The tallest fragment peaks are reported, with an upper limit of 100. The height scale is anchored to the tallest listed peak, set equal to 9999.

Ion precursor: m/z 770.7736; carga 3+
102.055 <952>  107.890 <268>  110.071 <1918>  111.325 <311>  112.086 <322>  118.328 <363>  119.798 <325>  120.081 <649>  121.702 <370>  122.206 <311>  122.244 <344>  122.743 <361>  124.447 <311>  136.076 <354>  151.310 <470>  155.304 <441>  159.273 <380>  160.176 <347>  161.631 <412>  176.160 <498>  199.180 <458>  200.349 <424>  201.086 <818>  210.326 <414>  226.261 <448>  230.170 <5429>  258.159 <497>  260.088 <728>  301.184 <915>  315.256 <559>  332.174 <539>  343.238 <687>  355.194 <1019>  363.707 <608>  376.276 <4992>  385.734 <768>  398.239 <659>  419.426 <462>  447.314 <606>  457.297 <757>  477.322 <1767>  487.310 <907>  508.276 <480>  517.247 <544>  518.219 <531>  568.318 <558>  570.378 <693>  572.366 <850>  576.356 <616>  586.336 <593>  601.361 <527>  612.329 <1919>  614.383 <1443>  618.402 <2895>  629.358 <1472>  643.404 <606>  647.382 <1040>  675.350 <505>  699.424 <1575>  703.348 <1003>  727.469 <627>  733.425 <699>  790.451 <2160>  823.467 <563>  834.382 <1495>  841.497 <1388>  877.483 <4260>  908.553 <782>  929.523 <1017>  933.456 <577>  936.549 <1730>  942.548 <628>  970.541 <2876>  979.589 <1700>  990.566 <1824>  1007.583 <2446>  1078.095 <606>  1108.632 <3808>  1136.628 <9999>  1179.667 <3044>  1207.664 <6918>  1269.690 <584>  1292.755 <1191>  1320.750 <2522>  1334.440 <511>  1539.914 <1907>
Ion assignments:
- y1, 376.276
- y3, 618.402
- y4, 733.425
- y5, 790.451
- y6, 877.483
- y7, 990.566
- b2(2+), 258.159
- b3, 629.358
- b4(2+), 363.707
- b5, 823.467
- b6, 936.549
- b7, 1007.583
- b8, 1136.628
- b9, 1207.664
- b10, 1320.750
- y2-H2O, 487.310
- b3-NH3, 612.329
- b4-NH3(2+), 355.194
- a3, 601.361
- a6, 908.553
- a7, 979.589
- a8, 1108.632
- a9, 1179.667
- a10, 1292.755
- internal AE, 201.086
- internal SGD, 260.088
- internal PPLAE, 508.276
- imm(E), 102.055
- imm(R-NH3), 112.086
- cleaved tag, 230.170
Peptide call: (tmt)-ERNPPLAEALLSGDLEK(tmt)
Confidence: 99%
PTMs: a TMT 6/10/11-plex tag on the N-terminus and a TMT 6/10/11-plex tag on K17 | Calculated mass: 2309.2997 Da | Matched intensity: 62% | Backbone bonds with an ion: 14 of 16 | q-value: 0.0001 | Neutral mass: 2309.299 Da

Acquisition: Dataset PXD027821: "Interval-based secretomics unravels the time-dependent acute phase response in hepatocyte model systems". Source organism: Homo sapiens. Sample conditions: material: secretome (cell culture supernatant). Proteins were proteolysed with trypsin. These spectra were measured on Q Exactive.